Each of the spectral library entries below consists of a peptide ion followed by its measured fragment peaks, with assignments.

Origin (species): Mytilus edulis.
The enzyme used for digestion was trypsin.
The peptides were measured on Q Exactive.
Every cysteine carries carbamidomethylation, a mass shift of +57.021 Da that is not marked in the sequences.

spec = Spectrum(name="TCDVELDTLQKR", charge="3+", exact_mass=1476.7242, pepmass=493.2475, data=[(102.055, 202, "E immonium"), (110.071, 294), (119.081, 822), (120.080, 394), (127.086, 80), (129.102, 598), (130.086, 191), (133.043, 113, "C(cam) immonium"), (136.075, 173), (145.096, 206), (147.112, 252), (171.075, 122), (175.118, 552, "y1"), (185.055, 128), (187.107, 999, "DV-CO internal"), (187.143, 246, "TL-CO internal"), (197.127, 93, "TL-H2O internal"), (201.122, 198, "VE-CO internal"), (215.102, 374, "DV internal"), (215.137, 365, "TL internal"), (217.135, 208), (225.122, 96, "EL-H2O internal"), (227.047, 115), (229.117, 178, "VE internal"), (230.057, 89), (230.076, 81), (234.089, 107, "a2"), (240.133, 106), (243.132, 138, "EL internal"), (262.083, 193, "b2"), (268.091, 90), (276.063, 364, "CD internal"), (303.211, 206, "y2"), (323.204, 182, "y5^2+"), (344.142, 196, "DVE internal"), (375.130, 160, "CDV internal"), (377.109, 224, "b3"), (380.716, 88, "y6^2+"), (414.243, 96, "y3-NH3"), (431.270, 508, "y3"), (437.260, 209, "y7^2+"), (496.234, 108), (501.779, 146, "y8^2+"), (504.173, 94, "CDVE internal"), (508.293, 97), (515.330, 107), (544.353, 318, "y4"), (551.312, 101, "y9^2+"), (608.825, 82, "y10^2+"), (630.359, 121), (645.400, 727, "y5"), (672.403, 105), (742.416, 109, "y6-H2O"), (743.414, 119), (760.427, 936, "y6"), (771.366, 163), (776.407, 109), (858.418, 96), (872.412, 113), (873.515, 606, "y7"), (984.547, 129, "y8-H2O"), (985.535, 112), (1002.552, 611, "y8"), (1101.619, 98, "y9")])
Reliability: near certain, 99%

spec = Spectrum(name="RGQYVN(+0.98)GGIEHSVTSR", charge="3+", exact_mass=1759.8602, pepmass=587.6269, data=[(129.102, 213), (130.086, 83), (136.075, 141, "Y immonium"), (147.113, 126), (158.091, 38, "y1-NH3"), (166.086, 72), (175.119, 201, "y1"), (185.164, 67), (211.143, 67), (213.158, 68), (215.138, 36), (221.102, 76), (247.108, 82), (249.097, 89, "EH-H2O internal"), (258.144, 87), (262.140, 102), (265.118, 66), (267.108, 82, "EH internal"), (334.676, 132, "y6-H2O^2+"), (342.188, 95, "b3"), (343.681, 273, "y6^2+"), (346.172, 37, "y3-NH3"), (363.196, 135, "y3"), (375.223, 152), (399.197, 102, "y7-H2O^2+"), (408.201, 40, "y7^2+"), (433.724, 67), (462.266, 236, "y4"), (477.256, 71, "a4"), (505.250, 249, "b4"), (521.766, 113, "y10^2+"), (531.285, 72, "y5-H2O"), (549.298, 999, "y5"), (581.619, 171, "prec-H2O^3+"), (590.311, 39), (604.316, 102, "b5"), (615.361, 51), (647.361, 40), (668.342, 78, "y6-H2O"), (686.354, 553, "y6"), (702.317, 91, "b6-NH3"), (705.338, 81), (719.344, 405, "b6"), (771.469, 36), (776.367, 80, "b7"), (797.388, 108, "y7-H2O"), (799.463, 101), (800.459, 114), (805.396, 119, "a8"), (815.396, 355, "y7"), (816.386, 193), (833.388, 745, "b8"), (849.425, 79), (866.438, 101), (870.531, 68), (871.537, 80), (898.533, 99), (918.478, 324, "a9"), (920.463, 40), (946.476, 272, "b9"), (1027.583, 61), (1047.520, 221, "a10"), (1075.514, 453, "b10"), (1157.553, 78, "y11")])
Reliability: near certain, 99%